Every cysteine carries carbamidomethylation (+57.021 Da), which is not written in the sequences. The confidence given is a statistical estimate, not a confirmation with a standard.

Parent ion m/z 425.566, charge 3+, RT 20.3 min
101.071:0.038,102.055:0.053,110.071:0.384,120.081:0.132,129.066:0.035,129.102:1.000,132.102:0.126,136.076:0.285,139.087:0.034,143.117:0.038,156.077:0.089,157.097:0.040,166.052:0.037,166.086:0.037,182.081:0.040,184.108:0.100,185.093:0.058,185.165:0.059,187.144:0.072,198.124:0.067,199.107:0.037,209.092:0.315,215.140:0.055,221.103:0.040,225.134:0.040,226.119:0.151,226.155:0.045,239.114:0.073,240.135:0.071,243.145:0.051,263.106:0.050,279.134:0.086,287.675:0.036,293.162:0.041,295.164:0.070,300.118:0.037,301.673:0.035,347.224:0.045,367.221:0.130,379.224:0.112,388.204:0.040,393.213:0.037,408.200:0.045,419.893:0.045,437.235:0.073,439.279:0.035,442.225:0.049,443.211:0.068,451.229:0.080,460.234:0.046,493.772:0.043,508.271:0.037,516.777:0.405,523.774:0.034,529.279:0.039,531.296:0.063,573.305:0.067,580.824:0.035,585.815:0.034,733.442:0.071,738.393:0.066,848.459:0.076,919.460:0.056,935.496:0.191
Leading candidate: NKPSDGRPKYL (very strong)
PTMs: none; Elemental formula: C56H91N17O17; Measured neutral mass: 1273.676 Da; Cleavage: one end was not made by the enzyme; Residues the ladder does not order: G6-K9
Peak identities: y1 at 132.102, imm(Y) at 136.076, b2-18 at 225.134, b2-17 at 226.119, b2 at 243.145, y2 at 295.164, internal PSD at 300.118, y6^2+ at 367.221, prec-17^3+ at 419.893, internal GRPK at 439.279, y9-17^2+ at 508.271, y9^2+ at 516.777, y10^2+ at 580.824, y6 at 733.442, y7 at 848.459, y8 at 935.496

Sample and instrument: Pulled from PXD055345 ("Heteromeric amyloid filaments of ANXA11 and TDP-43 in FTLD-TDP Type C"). The biological material was derived from Homo sapiens. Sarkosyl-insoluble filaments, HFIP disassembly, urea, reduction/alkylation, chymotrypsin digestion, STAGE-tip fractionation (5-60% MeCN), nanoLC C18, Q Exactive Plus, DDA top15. The proteins underwent chymotrypsin digestion. The peptide ions were fragmented by HCD; the mass spectrometer was Q Exactive Plus.